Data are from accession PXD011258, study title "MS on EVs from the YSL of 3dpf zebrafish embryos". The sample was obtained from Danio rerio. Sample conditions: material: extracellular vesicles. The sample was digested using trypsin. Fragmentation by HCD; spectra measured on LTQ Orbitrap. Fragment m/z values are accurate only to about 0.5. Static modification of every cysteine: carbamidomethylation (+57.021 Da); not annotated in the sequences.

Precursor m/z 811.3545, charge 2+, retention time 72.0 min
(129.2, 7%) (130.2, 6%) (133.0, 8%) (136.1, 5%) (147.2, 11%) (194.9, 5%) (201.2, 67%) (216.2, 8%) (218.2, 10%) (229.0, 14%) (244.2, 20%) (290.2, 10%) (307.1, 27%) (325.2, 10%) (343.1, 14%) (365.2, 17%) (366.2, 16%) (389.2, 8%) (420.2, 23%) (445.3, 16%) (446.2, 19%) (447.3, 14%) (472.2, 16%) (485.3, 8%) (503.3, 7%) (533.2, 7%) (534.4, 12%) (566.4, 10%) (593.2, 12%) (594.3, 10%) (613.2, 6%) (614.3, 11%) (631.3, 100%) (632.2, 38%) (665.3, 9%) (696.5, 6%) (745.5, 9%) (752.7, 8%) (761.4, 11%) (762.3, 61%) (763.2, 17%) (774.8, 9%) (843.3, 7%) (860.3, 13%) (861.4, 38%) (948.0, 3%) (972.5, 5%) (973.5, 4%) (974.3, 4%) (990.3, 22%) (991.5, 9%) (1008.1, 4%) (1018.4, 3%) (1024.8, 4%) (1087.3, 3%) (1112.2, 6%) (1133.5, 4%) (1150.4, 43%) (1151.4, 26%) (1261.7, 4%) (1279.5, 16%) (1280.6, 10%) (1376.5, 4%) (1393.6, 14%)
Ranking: {"DINECEVMPNLCK": "99%"}
Modified residues: only the fixed ones; Chemical formula: C65H108N18O24S3; Calculated monoisotopic mass: 1620.6946 Da; Mass error: -0.1 ppm; Stretches of unproven order: D1-I2
Fragment matches: y(5) 631.3, a(2) 201.2, y(6) 762.3, y(9) 1150.4, y(7) 861.4, y(2) 307.1, y(9) isotope 1151.4, y(3) 420.2, y(8) 990.3, y(6) isotope 763.2, b(4) 472.2, y(10) 1279.5, b(2) 229.0, b(3) 343.1, y(11) 1393.6, b(7) 860.3, y(4) 534.4, b(6) 761.4, y(1) 147.2, y(5)-NH3 or b(5)-H2O 614.3, b(3)-H2O 325.2, y(10) isotope 1280.6, b(7)-NH3 843.3, y(1)-H2O 129.2, y(5)-H2O 613.2, y(8)-H2O 972.5, y(9)-NH3 1133.5, b(8)-NH3 974.3, y(11)-NH3 1376.5, y(10)-H2O 1261.7